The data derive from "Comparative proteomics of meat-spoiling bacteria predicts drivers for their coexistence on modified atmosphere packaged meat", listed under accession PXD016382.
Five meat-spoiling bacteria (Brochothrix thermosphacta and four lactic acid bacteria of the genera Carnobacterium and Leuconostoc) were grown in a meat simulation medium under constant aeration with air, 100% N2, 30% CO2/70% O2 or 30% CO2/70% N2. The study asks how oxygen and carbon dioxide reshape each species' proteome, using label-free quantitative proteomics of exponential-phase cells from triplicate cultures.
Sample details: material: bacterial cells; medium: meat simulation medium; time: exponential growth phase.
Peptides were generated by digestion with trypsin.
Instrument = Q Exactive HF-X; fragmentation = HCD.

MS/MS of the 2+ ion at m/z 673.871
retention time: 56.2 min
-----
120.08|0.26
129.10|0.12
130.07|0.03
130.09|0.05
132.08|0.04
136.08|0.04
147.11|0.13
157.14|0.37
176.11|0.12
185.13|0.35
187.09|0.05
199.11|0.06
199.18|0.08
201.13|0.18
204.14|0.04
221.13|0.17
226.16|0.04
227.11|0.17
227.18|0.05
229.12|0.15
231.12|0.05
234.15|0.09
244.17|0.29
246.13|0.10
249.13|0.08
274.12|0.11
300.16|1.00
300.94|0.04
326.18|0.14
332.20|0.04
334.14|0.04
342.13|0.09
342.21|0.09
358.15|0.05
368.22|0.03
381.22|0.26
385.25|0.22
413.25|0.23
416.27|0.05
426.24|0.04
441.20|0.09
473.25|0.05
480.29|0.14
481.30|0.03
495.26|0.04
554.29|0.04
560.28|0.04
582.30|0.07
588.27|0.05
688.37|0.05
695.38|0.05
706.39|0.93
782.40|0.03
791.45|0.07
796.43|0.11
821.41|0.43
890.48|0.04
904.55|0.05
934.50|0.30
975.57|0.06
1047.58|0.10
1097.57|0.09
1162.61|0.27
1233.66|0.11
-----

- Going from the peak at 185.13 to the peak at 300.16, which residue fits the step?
  The separation is 115.03, consistent with aspartate (D) at residue mass 115.03.

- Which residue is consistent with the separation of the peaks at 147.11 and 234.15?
  Here the gap is 87.04, a match for serine (S) with its residue mass of 87.03.

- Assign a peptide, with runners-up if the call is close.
  IADLIDPEVFSK
Estimated confidence: very strong

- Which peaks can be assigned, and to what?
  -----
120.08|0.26 imm. F
129.10|0.12 y1-H2O
130.07|0.03 none
130.09|0.05 y1-NH3
132.08|0.04 none
136.08|0.04 none
147.11|0.13 y1
157.14|0.37 a2
176.11|0.12 none
185.13|0.35 b2
187.09|0.05 none
199.11|0.06 internal-PE-CO
199.18|0.08 internal-LI-CO
201.13|0.18 internal-DL-CO
204.14|0.04 none
221.13|0.17 none
226.16|0.04 none
227.11|0.17 internal-PE
227.18|0.05 internal-LI
229.12|0.15 internal-DL
231.12|0.05 none
234.15|0.09 y2
244.17|0.29 none
246.13|0.10 none
249.13|0.08 none
274.12|0.11 none
300.16|1.00 b3
300.94|0.04 none
326.18|0.14 internal-IDP
332.20|0.04 none
334.14|0.04 none
342.13|0.09 internal-DPE
342.21|0.09 internal-DLI
358.15|0.05 none
368.22|0.03 none
381.22|0.26 y3
385.25|0.22 a4
413.25|0.23 b4
416.27|0.05 none
426.24|0.04 none
441.20|0.09 internal-DPEV
473.25|0.05 internal-PEVF
480.29|0.14 y4
481.30|0.03 none
495.26|0.04 none
554.29|0.04 none
560.28|0.04 internal-PEVFS
582.30|0.07 none
588.27|0.05 none
688.37|0.05 y6-H2O
695.38|0.05 none
706.39|0.93 y6
782.40|0.03 none
791.45|0.07 none
796.43|0.11 none
821.41|0.43 y7
890.48|0.04 none
904.55|0.05 none
934.50|0.30 y8
975.57|0.06 none
1047.58|0.10 y9
1097.57|0.09 none
1162.61|0.27 y10
1233.66|0.11 y11
-----
Another precursor seems to contribute: FTSDVTLSYQGK (2+, m/z 673.34): y2 at 204.14; b2 at 249.13; y3 at 332.20; y4 at 495.26; y5 at 582.30; y6 at 695.38; y7 at 796.43; y10 at 1097.57